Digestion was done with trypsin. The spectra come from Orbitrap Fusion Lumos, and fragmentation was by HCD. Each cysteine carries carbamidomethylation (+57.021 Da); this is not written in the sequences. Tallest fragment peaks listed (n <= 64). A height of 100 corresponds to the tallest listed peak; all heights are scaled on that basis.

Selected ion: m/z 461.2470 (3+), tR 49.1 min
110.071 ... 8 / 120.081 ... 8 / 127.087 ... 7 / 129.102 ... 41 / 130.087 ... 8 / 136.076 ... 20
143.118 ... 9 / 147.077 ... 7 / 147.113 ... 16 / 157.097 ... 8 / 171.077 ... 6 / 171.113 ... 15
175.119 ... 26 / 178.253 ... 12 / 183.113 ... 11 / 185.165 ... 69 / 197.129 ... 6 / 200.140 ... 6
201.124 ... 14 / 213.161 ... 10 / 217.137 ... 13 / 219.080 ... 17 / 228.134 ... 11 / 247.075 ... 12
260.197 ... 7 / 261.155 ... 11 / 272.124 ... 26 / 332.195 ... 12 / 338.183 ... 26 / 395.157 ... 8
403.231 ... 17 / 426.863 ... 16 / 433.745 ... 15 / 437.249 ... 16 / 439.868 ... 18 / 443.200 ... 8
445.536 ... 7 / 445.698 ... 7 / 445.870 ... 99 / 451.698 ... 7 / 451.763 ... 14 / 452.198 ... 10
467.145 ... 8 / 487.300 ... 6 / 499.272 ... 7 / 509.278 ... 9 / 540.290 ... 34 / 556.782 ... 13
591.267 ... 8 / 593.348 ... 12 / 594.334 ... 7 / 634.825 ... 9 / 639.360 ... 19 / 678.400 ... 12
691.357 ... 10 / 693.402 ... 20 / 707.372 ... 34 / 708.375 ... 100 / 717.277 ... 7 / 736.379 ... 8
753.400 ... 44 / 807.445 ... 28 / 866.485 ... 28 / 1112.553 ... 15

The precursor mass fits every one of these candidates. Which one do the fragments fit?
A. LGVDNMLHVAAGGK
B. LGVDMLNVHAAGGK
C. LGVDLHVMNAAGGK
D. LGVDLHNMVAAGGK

B, namely LGVDMLNVHAAGGK.

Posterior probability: 0.99
Peak labels:
mz,ion
110.071,immonium H
129.102,y1-H2O
130.087,y1-NH3
143.118,a2
147.113,y1
171.113,b2
261.155,y3
272.124,internal GVD
332.195,y4
403.231,y5
433.745,y9^2+
499.272,y10^2+
540.290,y6
556.782,y11^2+
634.825,y13^2+
639.360,y7
736.379,y8-NH3
753.400,y8
866.485,y9
1112.553,y11